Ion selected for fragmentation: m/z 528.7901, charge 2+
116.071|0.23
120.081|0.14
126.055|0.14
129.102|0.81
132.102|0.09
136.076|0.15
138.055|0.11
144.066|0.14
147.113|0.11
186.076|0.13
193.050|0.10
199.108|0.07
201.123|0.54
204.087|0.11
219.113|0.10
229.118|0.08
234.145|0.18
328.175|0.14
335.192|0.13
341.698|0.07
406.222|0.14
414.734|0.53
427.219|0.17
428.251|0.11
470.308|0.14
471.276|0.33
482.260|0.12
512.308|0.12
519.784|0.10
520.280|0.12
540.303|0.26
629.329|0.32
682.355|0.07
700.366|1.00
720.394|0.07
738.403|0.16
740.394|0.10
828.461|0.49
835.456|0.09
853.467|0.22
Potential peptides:
#1 DLKAFFTSK (prob. 0.99)
Molecular formula: C50H77N11O14
Precursor error: +0.5 ppm
Explained intensity: 66%
Backbone bonds with an ion: 8 of 8
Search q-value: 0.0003
Species: Homo sapiens
Observed mass: 1055.566 Da
Stretches of unproven order: none
What each peak is:
* 120.081 = imm. F
* 129.102 = y_1-H2O
* 147.113 = y_1
* 201.123 = a_2
* 219.113 = internal AF
* 229.118 = b_2
* 234.145 = y_2
* 335.192 = y_3
* 406.222 = y_7-NH3++
* 414.734 = y_7++
* 428.251 = b_4
* 471.276 = y_8++
* 482.260 = y_4
* 519.784 = p-H2O++
* 520.280 = p-NH3++
* 629.329 = y_5
* 682.355 = y_6-H2O
* 700.366 = y_6
* 828.461 = y_7

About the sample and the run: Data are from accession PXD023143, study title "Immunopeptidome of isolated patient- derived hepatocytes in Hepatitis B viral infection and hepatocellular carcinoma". The sample was sourced from Homo sapiens. Experimental condition: extract: HLA-I bound peptides (immunoprecipitation). Digestion: none; peptides measured without protease treatment. Fragmentation by HCD; spectra measured on Orbitrap Fusion Lumos.